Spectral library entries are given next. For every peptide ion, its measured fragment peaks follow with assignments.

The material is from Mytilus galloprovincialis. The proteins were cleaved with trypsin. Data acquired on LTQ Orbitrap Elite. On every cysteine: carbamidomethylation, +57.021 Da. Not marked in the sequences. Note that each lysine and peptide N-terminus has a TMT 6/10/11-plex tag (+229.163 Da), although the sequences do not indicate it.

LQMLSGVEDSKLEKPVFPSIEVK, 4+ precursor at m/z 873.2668
110.07 117
175.16 43
188.16 61
230.17 814 cleaved tag
253.24 689
257.25 924
259.26 70
259.27 949
315.26 83 a1
343.25 147 b1
351.31 60
376.28 301 y1
427.22 46 int. PSIE
471.31 134 b2
475.34 196 y2
602.35 171 b3
604.39 211 y3
715.43 105 b4
717.47 69 y4
744.43 42
802.46 52 b5
804.50 178 y5
859.48 90 b6
901.55 999 y6
958.55 77 b7
1048.63 211 y7
1087.60 57 b8
1202.62 292 b9
1244.74 477 y9
1366.77 42
1390.75 48
1433.27 43
1435.70 50
1587.87 61
1589.41 63
1656.91 47
1732.91 56
1759.98 52 b12
1767.72 52
1926.00 68
Estimated confidence: almost certain, 99%

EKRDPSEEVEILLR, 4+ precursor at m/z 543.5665
102.05 334 immonium E
111.04 130
133.09 201
175.12 672 y1
230.17 319 cleaved tag
253.24 525
255.26 501
259.27 629
271.18 228 y2-NH3
273.18 154
288.20 168 y2
401.29 531 y3
514.37 434 y4
517.22 130
625.40 145 y5-H2O
643.41 999 y5
742.48 328 y6
871.53 224 y7
966.30 135
1030.21 146
1032.09 136
1045.01 150
1119.27 129
1122.43 127
1127.09 138
1147.73 172
1184.65 734 y10
1218.58 148
1222.57 135
1346.55 161
1355.68 125
1429.15 129
1487.92 159
1511.83 136
1524.87 165
1534.44 150
1535.78 161
1625.68 193
1851.61 159
1940.06 196
Estimated confidence: almost certain, 99%